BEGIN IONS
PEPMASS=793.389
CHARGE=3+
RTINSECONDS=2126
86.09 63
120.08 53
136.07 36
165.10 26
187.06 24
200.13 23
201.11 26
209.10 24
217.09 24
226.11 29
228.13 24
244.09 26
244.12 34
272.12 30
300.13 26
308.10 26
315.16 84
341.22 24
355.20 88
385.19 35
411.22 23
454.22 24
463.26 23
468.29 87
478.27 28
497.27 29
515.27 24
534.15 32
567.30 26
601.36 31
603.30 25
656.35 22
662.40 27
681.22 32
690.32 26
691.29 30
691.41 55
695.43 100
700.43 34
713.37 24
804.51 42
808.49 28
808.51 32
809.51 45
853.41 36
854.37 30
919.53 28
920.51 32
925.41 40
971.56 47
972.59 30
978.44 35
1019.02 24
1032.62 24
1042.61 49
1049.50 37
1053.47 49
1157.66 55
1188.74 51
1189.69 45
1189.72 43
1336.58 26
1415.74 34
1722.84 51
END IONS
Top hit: AN[Deamidated]GVSLIFC[Carbamidomethyl]EEDAYLNILHAK - strong, 85%
Molecular formula: C106H164N26O34S; Matched intensity: 27%; Measured neutral mass: 2377.145 Da; Order not fixed by the main ion series: A1-G3, V4-I7, F8-C9, E10-D12, N16-I17, L18-K21
Assignments: 86.09 L/I immonium; 244.09 b3; 341.22 internal LNI; 468.29 y4; 534.15 internal C[Carbamidomethyl]EED; 656.35 b7; 695.43 y6; 808.49 y7; 853.41 y14-NH3 2+; 971.56 y8; 1042.61 y9; 1336.58 b12; 1415.74 y12; 1722.84 y14

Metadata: Recorded for this sample: organism: Helicobacter pylori. Enzyme: trypsin.